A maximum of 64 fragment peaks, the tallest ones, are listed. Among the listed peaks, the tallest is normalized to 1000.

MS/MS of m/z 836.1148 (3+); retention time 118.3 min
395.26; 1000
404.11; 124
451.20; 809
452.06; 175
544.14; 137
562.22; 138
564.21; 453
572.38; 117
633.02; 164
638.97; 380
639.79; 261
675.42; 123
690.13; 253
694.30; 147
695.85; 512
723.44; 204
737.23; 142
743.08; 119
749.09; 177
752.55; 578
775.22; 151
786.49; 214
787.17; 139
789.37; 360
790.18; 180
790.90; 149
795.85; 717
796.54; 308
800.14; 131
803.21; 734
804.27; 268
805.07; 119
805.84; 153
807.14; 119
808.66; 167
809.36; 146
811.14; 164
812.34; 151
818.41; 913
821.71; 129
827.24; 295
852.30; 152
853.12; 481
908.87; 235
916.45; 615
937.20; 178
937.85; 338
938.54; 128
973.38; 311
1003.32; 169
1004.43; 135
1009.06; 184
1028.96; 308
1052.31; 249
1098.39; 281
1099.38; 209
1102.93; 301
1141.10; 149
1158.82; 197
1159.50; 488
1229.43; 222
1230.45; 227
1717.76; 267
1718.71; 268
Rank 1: [+42.0106]-M[+15.9949]ITSAAGIISLLDEDEPQLK[+304.2071] (99%)
Molecular formula: C103[13C]7H185N23[15N]2O38S
Theoretical neutral mass: 2505.3209 Da
Error: +0.7 ppm
Cleavages seen: 16 of 19
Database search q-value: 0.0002
Annotation: {"y1": 451.20, "y2": 564.21, "y4": 789.37, "y4++": 395.26, "y9++": 695.85, "y10++": 752.55, "y11++": 795.85, "y12++": 852.30, "y13++": 908.87, "y14++": 937.85, "y15++": 973.38, "y16++": 1009.06, "y17++": 1052.31, "y18++": 1102.93, "y19++": 1159.50, "b3": 404.11, "b5": 562.22, "b6": 633.02, "b7": 690.13, "b8": 803.21, "b9": 916.45, "b10": 1003.32, "b12": 1229.43, "b14++": 737.23, "b16": 1717.76, "b19++": 1028.96, "b5-H2O": 544.14, "b11-H2O": 1098.39, "a8": 775.22, "y1 isotope": 452.06, "y4 isotope": 790.18, "b8 isotope": 804.27, "b10 isotope": 1004.43, "b11-H2O isotope": 1099.38, "b16 isotope": 1718.71}

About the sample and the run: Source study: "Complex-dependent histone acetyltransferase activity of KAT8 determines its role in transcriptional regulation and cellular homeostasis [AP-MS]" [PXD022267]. The biological source of the sample is Homo sapiens. Conditions of this sample: strain: THP-1; material: cells, anti-FLAG immunoprecipitate; treatment: anti-FLAG pull-down; mixed bait: parental, FLAG-KANSL2, FLAG-KANSL3, FLAG-KAT8. Peptides were produced with trypsin as the protease. Tandem mass spectra were obtained on Orbitrap Fusion Lumos by means of CID fragmentation. Fragment tolerance: 0.5 m/z.